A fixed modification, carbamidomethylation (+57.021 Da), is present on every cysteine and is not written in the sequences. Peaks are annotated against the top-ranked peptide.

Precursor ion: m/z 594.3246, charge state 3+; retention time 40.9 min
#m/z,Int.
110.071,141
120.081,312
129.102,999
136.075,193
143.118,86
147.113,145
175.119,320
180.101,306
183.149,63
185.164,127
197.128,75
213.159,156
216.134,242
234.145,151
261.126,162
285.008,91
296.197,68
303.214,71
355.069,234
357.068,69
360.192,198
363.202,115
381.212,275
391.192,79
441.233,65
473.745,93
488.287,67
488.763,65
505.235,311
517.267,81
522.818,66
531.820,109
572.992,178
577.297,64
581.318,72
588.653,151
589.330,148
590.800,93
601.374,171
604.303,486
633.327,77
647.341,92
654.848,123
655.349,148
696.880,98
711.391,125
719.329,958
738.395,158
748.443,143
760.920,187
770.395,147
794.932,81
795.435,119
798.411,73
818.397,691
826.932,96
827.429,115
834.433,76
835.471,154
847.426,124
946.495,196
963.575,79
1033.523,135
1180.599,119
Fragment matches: 175.119 -> y1, 391.192 -> y3, 505.235 -> y4, 604.303 -> y5, 719.329 -> y6, 818.397 -> y7, 946.495 -> y8, 473.745 -> y8^2+, 1033.523 -> y9, 517.267 -> y9^2+, 1180.599 -> y10, 590.800 -> y10^2+, 647.341 -> y11^2+, 696.880 -> y12^2+, 770.395 -> y13^2+, 826.932 -> y14^2+, 488.287 -> b4, 601.374 -> b5, 748.443 -> b6, 835.471 -> b7, 963.575 -> b8, 531.820 -> b9^2+, 589.330 -> b10^2+, 738.395 -> y13-CH4SO^2+, 522.818 -> b9-H2O^2+, 794.932 -> b14-H2O^2+, 572.992 -> prec-CH4SO^3+, 588.653 -> prec-NH3^3+, 185.164 -> internal-VI-CO, 213.159 -> internal-VI, 216.134 -> internal-SK, 261.126 -> internal-LM(ox), 360.192 -> internal-LM(ox)V, 363.202 -> internal-FSK, 120.081 -> Imm-F, 795.435 -> b14-H2O^2+ isotope, 827.429 -> y14^2+ isotope
Interpretation: KLM(ox)VIFSKVDVNTDR
Certainty: very high
Mods: oxidation on M3
Formula: C78H133N21O24S
Monoisotopic mass: 1779.9553 Da
Precursor mass error: -1.9 ppm
Share of listed intensity explained: 63%
Bonds covered: 13 of 14
Taxon: Homo sapiens
Measured neutral mass: 1779.952 Da

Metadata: Sample organism: Homo sapiens. The sample was digested using trypsin. Fragmentation: HCD.